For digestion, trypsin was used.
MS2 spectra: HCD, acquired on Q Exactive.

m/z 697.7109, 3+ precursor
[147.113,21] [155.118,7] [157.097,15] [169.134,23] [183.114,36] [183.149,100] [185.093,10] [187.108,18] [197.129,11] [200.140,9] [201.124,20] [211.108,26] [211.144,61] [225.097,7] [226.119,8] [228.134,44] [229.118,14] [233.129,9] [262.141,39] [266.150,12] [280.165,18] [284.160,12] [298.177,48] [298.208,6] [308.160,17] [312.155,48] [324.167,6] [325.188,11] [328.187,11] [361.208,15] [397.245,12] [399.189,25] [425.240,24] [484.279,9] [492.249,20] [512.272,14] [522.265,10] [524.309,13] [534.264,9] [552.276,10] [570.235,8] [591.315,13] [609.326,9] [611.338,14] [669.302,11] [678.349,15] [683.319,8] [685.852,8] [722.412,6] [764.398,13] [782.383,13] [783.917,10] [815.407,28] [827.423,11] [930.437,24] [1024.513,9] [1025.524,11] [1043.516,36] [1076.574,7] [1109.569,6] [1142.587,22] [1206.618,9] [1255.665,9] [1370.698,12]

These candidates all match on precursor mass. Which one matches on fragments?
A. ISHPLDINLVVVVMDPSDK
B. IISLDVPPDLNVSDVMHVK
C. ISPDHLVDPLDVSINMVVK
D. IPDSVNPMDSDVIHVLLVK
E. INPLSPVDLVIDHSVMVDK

E, which is INPLSPVDLVIDHSVMVDK. The matched b and y ions number 3 for A, 2 for B, 3 for C, 3 for D and 18 for E.

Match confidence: 0.99
Annotation: 147.113 is y1, 262.141 is y2, 361.208 is y3, 492.249 is y4, 591.315 is y5, 678.349 is y6, 815.407 is y7, 930.437 is y8, 1043.516 is y9, 522.265 is y9++, 1142.587 is y10, 1255.665 is y11, 1370.698 is y12, 685.852 is y12++, 783.917 is y14++, 827.423 is y15++, 228.134 is b2, 325.188 is b3, 211.108 is b2-NH3, 308.160 is b3-NH3, 200.140 is a2, 266.150 is int. SPV-H2O, 280.165 is int. PLS-H2O, 284.160 is int. SPV, 298.177 is int. PLS, 312.155 is int. PVD, 324.167 is int. HSV, 328.187 is int. VDL, 397.245 is int. LSPV, 399.189 is int. SPVD, 425.240 is int. PVDL, 524.309 is int. PVDLV, 609.326 is int. PLSPVD